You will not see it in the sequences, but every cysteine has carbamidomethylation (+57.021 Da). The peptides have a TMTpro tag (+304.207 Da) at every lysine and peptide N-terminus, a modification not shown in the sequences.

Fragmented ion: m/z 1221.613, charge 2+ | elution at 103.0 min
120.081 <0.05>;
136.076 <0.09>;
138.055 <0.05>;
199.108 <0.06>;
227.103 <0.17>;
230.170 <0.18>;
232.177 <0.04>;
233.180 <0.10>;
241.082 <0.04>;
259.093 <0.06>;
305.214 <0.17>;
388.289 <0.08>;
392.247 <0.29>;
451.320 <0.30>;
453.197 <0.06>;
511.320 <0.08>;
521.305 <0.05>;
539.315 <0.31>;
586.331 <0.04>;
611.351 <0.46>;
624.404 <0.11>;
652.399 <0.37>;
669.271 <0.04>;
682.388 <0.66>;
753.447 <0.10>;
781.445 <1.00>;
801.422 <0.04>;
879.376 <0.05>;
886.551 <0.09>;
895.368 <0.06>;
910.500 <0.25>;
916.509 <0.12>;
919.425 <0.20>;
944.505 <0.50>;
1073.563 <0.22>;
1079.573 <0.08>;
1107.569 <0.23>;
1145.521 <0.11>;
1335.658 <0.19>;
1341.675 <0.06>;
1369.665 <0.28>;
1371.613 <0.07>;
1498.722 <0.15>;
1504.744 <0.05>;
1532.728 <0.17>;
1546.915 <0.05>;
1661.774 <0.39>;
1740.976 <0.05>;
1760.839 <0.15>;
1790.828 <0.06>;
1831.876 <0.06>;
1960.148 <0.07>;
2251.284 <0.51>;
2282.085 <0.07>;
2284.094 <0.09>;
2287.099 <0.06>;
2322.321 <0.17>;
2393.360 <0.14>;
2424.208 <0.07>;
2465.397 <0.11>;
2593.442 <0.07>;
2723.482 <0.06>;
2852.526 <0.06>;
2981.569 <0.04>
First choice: SFLEYYDFYEVACK
Estimated confidence: high, 99%
Other contenders: nothing close
Modified residues: only the fixed ones
Calculated monoisotopic mass: 2441.2110 Da
Backbone bonds with an ion: 12 of 13
Protein: Ubiquitin-conjugating enzyme E2 Z (Ube2z, Q3B7D1)
Residues the ladder does not order: D7-F8
Matched peaks: y1 (451.32) | y2 (611.35) | y3 (682.39) | y5 (910.50) | y6 (1073.56) | y8 (1335.66) | y9 (1498.72) | y11 (1790.83) | b1 (392.25) | b2 (539.32) | b3 (652.40) | b4 (781.45) | b5 (944.51) | b6 (1107.57) | b8 (1369.67) | b9 (1532.73) | b10 (1661.77) | b11 (1760.84) | b12 (1831.88) | b2-H2O (521.31) | a2 (511.32) | a3 (624.40) | a4 (753.45) | a5 (916.51) | a6 (1079.57) | a8 (1341.68) | Imm-F (120.08) | Imm-Y (136.08) | tag ion (305.21)

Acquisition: Source species: Rattus norvegicus. Conditions of this sample: material: hippocampus; time: young adult (8 weeks old at start); tmt mix: ethanol gavage and water gavage rats; fraction: 5. The proteins underwent trypsin digestion. Note that the instrument was Q Exactive HF.